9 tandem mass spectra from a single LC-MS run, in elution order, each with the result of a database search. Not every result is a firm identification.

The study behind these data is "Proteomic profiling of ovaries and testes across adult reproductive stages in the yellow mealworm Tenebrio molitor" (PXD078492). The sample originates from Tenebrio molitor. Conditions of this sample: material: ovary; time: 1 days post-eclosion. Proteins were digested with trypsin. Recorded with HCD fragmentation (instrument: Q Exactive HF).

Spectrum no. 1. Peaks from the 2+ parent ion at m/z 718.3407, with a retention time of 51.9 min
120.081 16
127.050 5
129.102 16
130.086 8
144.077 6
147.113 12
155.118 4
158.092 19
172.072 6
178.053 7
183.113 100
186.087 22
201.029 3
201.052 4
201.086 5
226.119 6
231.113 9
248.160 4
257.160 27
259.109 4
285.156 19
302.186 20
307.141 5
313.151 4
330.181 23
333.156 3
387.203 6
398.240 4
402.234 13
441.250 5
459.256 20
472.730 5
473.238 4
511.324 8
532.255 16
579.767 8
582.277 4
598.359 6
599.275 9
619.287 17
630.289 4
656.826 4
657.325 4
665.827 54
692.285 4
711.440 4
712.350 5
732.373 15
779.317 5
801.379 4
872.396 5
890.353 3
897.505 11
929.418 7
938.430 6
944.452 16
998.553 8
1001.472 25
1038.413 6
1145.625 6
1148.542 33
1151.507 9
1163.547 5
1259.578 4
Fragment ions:
immonium F	120.081
a1	129.102
y1-NH3	130.086
y1	147.113
y2	248.160
int GPGT	313.151
y4	402.234
y5-H2O	441.250
y5	459.256
y9^2+	472.730
y6	619.287
y7	732.373
y9	944.452
y10	1001.472
y11	1148.542
ID: (+57.02)-VMFGPDIC(+57.02)GPGTK
Chance of being right: 0.70
Not ruled out: something unlisted (0.30)

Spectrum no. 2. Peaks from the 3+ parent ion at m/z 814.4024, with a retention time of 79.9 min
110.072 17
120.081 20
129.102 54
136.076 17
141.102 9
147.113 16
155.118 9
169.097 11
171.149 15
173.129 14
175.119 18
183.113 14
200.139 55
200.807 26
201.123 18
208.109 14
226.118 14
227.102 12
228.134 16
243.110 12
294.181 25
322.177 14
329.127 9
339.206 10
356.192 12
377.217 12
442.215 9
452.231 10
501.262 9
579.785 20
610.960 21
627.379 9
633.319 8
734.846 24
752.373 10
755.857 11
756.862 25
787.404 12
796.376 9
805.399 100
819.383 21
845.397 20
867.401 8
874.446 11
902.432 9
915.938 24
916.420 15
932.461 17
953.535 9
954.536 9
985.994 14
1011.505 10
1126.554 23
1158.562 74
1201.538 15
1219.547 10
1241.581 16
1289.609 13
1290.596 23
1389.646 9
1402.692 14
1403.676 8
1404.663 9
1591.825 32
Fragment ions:
immonium H	110.072
y1-H2O	129.102
immonium Y	136.076
y1	147.113
a2	200.139
y2-NH3	201.123
b2	228.134
b3	356.192
b4-H2O	452.231
y6	627.379
y13^2+	752.373
y7	787.404
y15^2+	845.397
y8	874.446
y18^2+	985.994
y9	1011.505
y11	1241.581
y12	1404.663
ID: NIQNPAIADVYTEHSC(+57.02)PVNVAK as its M+1 isotope
Chance of being right: 0.98
Calculated monoisotopic mass: 2439.1853 Da; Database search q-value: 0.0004; Species: Tenebrio molitor

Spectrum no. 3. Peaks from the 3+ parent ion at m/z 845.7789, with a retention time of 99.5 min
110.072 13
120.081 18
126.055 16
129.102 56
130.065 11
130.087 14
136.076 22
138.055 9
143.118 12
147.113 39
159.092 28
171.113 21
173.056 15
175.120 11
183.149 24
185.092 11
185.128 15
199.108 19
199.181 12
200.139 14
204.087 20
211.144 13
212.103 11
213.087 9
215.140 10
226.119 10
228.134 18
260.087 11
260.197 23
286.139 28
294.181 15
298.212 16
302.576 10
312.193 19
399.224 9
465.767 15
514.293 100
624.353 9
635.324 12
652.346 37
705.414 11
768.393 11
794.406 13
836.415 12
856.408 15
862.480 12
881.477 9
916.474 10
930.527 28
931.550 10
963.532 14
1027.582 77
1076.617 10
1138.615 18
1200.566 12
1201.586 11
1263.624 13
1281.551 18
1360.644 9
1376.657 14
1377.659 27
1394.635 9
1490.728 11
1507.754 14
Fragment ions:
immonium F	120.081
y1-H2O	129.102
y1-NH3	130.087
immonium Y	136.076
y1	147.113
int GDS	260.087
y2	260.197
int IGD	286.139
int PIT-H2O	294.181
int PIT	312.193
y9^2+	465.767
y10^2+	514.293
a5	624.353
b5-NH3	635.324
b5	652.346
y7	705.414
b7	862.480
y9	930.527
b8	963.532
y10	1027.582
b9	1076.617
b14-NH3	1490.728
b14	1507.754
ID: KFYNVPITIGDSGDPPQSGTSILK as its M+1 isotope
Chance of being right: 0.90
Calculated monoisotopic mass: 2533.3064 Da; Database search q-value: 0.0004; Species: Tenebrio molitor

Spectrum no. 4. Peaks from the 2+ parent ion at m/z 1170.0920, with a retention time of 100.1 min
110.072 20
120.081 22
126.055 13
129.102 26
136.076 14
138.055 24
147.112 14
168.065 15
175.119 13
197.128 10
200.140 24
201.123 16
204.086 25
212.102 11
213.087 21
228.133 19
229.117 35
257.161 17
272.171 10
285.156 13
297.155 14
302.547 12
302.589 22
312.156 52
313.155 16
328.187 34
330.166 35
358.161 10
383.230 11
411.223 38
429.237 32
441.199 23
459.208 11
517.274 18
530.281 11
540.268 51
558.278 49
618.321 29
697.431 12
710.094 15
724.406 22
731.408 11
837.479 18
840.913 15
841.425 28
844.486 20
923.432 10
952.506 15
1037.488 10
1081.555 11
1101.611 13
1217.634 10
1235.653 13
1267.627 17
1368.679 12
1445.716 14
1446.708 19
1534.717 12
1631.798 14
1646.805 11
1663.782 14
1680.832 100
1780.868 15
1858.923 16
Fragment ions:
immonium H	110.072
y1-H2O	129.102
y1	147.112
int VP	197.128
int TV	201.123
int PN	212.102
b2-H2O	213.087
int IGG	228.133
int VE	229.117
b3-H2O	312.156
int VVE	328.187
b3	330.166
int EDI	358.161
b4-H2O	411.223
b4	429.237
a5	530.281
b5-H2O	540.268
b5	558.278
y7	724.406
y8	837.479
y15^2+	840.913
y9	952.506
b19-H2O^2+	1037.488
y10	1081.555
y11	1267.627
y12	1368.679
y15-NH3	1663.782
y15	1680.832
ID: ETVVEVPNTTWEDIGGLHNVK as its M+2 isotope
Chance of being right: 0.99
Calculated monoisotopic mass: 2336.1648 Da; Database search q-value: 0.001; Species: Tenebrio molitor

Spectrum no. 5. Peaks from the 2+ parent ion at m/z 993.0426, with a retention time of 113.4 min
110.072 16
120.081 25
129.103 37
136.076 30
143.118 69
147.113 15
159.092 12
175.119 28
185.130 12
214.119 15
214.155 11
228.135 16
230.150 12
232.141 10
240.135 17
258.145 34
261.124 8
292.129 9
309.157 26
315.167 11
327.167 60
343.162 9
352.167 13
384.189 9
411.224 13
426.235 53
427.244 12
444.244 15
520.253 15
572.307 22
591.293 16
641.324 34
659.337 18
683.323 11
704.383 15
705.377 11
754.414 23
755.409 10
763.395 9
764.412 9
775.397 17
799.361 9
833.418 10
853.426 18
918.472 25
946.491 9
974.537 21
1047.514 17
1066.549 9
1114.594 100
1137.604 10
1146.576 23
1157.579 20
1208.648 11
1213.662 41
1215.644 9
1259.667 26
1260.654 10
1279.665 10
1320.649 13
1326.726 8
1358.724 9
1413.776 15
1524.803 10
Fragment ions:
y1-H2O	129.103
a1	143.118
y1	147.113
int AL	185.130
int VQ	228.135
a2	230.150
b2-H2O	240.135
b2	258.145
int SVQ	315.167
b3-H2O	327.167
int PALE	411.224
b4-H2O	426.235
b4	444.244
y4	520.253
b5	572.307
y5	591.293
b6-H2O	641.324
b6	659.337
y6	704.383
b7-H2O	754.414
y7	833.418
y10	1114.594
y11	1213.662
y13	1413.776
y14-NH3	1524.803
ID: (+57.02)-ISSVQSIVPALELANMQK
Chance of being right: 0.75
Not ruled out: something unlisted (0.25)

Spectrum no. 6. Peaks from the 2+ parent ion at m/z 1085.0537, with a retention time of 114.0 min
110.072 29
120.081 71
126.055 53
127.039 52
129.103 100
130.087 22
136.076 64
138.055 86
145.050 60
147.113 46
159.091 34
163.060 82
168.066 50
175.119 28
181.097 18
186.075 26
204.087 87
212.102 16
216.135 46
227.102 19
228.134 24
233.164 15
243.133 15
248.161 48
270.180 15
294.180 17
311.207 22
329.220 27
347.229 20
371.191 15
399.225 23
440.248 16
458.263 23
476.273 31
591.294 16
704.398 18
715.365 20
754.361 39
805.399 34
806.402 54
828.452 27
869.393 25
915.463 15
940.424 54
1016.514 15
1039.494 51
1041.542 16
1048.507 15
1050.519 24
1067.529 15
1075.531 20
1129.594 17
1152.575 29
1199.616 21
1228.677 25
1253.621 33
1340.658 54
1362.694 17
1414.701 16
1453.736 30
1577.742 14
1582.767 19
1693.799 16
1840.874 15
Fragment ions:
y1-H2O	129.103
y1-NH3	130.087
immonium Y	136.076
y1	147.113
b2	216.135
int IE	243.133
y2	248.161
b3-H2O	311.207
b3	329.220
y3	347.229
int IEQ	371.191
int IVAD	399.225
b4-H2O	440.248
b4	458.263
y4	476.273
y5	591.294
b6	715.365
y6	754.361
b7	828.452
y7	869.393
b8	915.463
y8	940.424
b9	1016.514
y9	1039.494
precursor-H2O^2+	1075.531
b10	1129.594
y10	1152.575
b11	1228.677
y11	1253.621
y12	1340.658
y13	1453.736
y14	1582.767
y15-NH3	1693.799
ID: SKIEQELSTIVADYDEVTK as its M+1 isotope
Chance of being right: 0.99
Calculated monoisotopic mass: 2167.0896 Da; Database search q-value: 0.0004; Species: Tenebrio molitor

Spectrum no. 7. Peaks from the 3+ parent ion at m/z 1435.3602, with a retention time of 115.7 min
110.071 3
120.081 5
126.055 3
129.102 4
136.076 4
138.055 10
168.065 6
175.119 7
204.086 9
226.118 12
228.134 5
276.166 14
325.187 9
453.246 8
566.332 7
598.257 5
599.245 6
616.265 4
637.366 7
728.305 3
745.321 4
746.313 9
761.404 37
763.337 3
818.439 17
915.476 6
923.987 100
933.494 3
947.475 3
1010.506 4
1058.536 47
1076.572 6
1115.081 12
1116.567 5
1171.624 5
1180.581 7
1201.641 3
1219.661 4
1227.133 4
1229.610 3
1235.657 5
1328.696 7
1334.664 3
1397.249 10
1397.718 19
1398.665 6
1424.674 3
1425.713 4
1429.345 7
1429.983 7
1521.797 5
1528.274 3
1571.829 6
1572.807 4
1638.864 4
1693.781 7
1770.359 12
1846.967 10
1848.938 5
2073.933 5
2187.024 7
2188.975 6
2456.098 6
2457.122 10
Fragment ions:
immonium H	110.071
immonium F	120.081
y1	175.119
int PQ	226.118
int VQ	228.134
y2	276.166
b7-H2O	598.257
b7-NH3	599.245
b7	616.265
b8-H2O	745.321
b8-NH3	746.313
y13^2+	761.404
b8	763.337
y16-NH3^2+	915.476
y16^2+	923.987
y19^2+	1058.536
y9	1076.572
y20^2+	1115.081
y21^2+	1171.624
y22-NH3^2+	1227.133
y22^2+	1235.657
y23^2+	1328.696
y13	1521.797
y26^2+	1528.274
y30^2+	1770.359
y16	1846.967
b18	2073.933
b19	2187.024
b22	2456.098
ID: SNTGGQAFPQC(+57.02)VFDHWQILPGDPLDTSTRPFTVVQETR as its M+2 isotope
Chance of being right: 0.90
Calculated monoisotopic mass: 4301.0600 Da; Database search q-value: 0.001; Species: Tenebrio molitor

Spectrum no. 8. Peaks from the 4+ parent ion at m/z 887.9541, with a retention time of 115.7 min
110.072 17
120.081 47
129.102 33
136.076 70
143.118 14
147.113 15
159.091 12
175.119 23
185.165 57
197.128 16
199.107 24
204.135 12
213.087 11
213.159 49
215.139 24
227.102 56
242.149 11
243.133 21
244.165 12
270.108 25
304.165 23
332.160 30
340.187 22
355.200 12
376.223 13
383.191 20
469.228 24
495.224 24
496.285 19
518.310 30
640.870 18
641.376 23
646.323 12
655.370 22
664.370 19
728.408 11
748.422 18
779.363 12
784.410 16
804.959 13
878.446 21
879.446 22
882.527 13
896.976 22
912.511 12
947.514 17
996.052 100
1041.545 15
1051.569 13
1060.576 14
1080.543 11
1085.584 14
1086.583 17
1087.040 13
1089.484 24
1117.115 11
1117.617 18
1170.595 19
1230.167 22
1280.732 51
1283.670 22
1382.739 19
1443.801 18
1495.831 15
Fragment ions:
immonium H	110.072
immonium F	120.081
y1	175.119
a2	185.165
int PV	197.128
int EP-CO	199.107
b2	213.159
int EL-CO	215.139
int EP	227.102
int EL	243.133
int PGD	270.108
int PEL	340.187
int PGDI	383.191
int EPEL	469.228
y4	518.310
y5	655.370
y17^3+	664.370
y12^2+	748.422
y6	784.410
y13^2+	804.959
y7	912.511
y16^2+	947.514
y17^2+	996.052
y8	1041.545
y18-H2O^2+	1051.569
y18^2+	1060.576
b10	1089.484
y19^2+	1117.115
y19^2+ M+1	1117.617
y9	1170.595
y21^2+	1230.167
y10	1283.670
y11	1382.739
y12	1495.831
ID: IVFNGEGDQEPELEPGDIIIVLEEKEHPVFR as its M+1 isotope
Chance of being right: 0.95
Calculated monoisotopic mass: 3546.7882 Da; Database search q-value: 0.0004; Species: Tenebrio molitor

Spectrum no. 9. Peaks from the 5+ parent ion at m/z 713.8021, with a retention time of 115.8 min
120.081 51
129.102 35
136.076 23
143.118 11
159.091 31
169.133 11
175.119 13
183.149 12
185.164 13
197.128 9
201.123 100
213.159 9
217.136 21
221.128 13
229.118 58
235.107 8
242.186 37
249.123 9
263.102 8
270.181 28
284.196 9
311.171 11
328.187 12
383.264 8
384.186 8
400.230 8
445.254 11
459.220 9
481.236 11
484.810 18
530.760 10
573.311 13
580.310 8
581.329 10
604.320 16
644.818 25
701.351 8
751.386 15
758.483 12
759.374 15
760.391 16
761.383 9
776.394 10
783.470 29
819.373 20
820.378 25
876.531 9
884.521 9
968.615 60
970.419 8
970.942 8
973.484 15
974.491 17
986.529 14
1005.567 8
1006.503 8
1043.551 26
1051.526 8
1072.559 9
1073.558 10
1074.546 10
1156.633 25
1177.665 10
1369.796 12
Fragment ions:
y1-H2O	129.102
a2	201.123
b2	229.118
int LIG	284.196
int NPV	311.171
b3	328.187
b9-H2O^2+	459.220
y9^2+	484.810
int PIAAEV	581.329
b13^2+	644.818
b14^2+	701.351
y7	758.483
y15^2+	783.470
y9	968.615
b10	1006.503
y13	1369.796
ID: DIVEAAAQHAPNALIGIISNPVNSTVPIAAEVLKK as its M+1 isotope
Chance of being right: 0.85
Not ruled out: something unlisted (0.15)
Calculated monoisotopic mass: 3562.9723 Da; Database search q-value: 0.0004; Species: Tenebrio molitor